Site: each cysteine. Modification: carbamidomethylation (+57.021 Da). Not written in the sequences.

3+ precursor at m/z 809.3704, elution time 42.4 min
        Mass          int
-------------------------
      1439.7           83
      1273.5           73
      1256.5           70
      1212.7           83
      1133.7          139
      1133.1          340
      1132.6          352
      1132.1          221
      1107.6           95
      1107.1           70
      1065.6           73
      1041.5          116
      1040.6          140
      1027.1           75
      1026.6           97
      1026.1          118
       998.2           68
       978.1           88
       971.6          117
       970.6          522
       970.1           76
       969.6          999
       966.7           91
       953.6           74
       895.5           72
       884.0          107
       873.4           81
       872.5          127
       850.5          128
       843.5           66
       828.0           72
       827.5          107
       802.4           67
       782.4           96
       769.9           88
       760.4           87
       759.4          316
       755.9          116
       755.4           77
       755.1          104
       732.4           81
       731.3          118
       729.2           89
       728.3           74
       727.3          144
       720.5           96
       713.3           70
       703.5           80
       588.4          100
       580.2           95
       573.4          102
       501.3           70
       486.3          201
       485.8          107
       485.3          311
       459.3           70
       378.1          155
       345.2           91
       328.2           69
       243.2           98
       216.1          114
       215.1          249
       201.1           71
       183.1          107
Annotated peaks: 486.3 (y4), 573.4 (y5 +S), 759.4 (y7 +GE), 872.5 (y8 +L), 969.6 (y9 +P), 485.3 (y9 2+), 1040.6 (y10 +A), 850.5 (y16 2+), 378.1 (b3 +FDD), 727.3 (b6 +FMA), 1273.5 (b11), 729.2 (b13 2+ +LA), 720.5 (b13-H2O 2+), 728.3 (b6 M+1), 760.4 (y7 M+1), 873.4 (y8 M+1), 1041.5 (y10 M+1)
Peptide: FDDFMAPDSSCLAPLGESPLEK
Confidence: fairly high
Other candidates: n/a
PTMs: only the fixed ones | Calculated mass: 2425.0818 Da | Precursor error: +3.1 ppm | Cleavages seen: 9 of 21 | Protein match: Type 2 DNA topoisomerase 6 subunit B (top6B, A9A3P2) | Residues: 410-431 | Organism: Nitrosopumilus maritimus | Order taken from the database: F1-D3, F4-A6, P7-C11, G16-E17, P19-K22

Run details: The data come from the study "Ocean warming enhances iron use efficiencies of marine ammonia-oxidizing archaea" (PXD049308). Sampled organism(s): Nitrosopumilus maritimus SCM1. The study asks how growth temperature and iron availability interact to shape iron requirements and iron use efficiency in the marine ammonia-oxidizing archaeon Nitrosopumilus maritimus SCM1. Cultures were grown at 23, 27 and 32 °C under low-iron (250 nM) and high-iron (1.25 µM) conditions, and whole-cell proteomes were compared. Conditions of this sample: strain: SCM1; material: whole cells; medium: trace metal clean medium with 1 mM ammonia. The protease here was trypsin. Instrument: Orbitrap Fusion. The fragment scans are low resolution (about ±0.5 m/z).